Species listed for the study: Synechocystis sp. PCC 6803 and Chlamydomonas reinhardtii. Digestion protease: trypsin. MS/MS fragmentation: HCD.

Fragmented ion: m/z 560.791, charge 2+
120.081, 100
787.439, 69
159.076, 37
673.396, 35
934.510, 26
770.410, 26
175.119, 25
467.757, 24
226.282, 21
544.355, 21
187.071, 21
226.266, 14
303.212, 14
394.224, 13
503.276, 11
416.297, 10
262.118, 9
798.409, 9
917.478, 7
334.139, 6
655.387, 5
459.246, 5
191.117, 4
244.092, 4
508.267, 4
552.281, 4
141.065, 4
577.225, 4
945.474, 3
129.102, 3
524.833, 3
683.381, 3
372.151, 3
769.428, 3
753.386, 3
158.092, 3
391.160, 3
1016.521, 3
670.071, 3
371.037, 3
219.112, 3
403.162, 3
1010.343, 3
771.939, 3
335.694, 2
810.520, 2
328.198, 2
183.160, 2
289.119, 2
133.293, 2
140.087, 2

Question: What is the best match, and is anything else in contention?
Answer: DAFNEQLKR, 99%

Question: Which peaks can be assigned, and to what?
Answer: imm. F at 120.081 | y1-NH3 at 158.092 | a2 at 159.076 | y1 at 175.119 | b2 at 187.071 | internal AF-CO at 191.117 | internal AF at 219.112 | internal NE at 244.092 | internal FN at 262.118 | y2 at 303.212 | y5-H2O(2+) at 328.198 | b3 at 334.139 | internal NEQ at 372.151 | internal FNE at 391.160 | y6(2+) at 394.224 | y3 at 416.297 | y7-NH3(2+) at 459.246 | y7(2+) at 467.757 | y8(2+) at 503.276 | y4 at 544.355 | precursor-NH3(2+) at 552.281 | b5 at 577.225 | y5-H2O at 655.387 | y5 at 673.396 | y6-H2O at 769.428 | y6-NH3 at 770.410 | y6 at 787.439 | y7-NH3 at 917.478 | y7 at 934.510

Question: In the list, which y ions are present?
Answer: y1, y2, y3, y4, y5, y6, y7 and y8.

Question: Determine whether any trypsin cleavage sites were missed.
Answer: The chain stayed uncut after K8, which makes 1.

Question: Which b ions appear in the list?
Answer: b2, b3 and b5.

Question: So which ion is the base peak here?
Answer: That peak, m/z 120.081, is imm. F: the immonium ion of phenylalanine.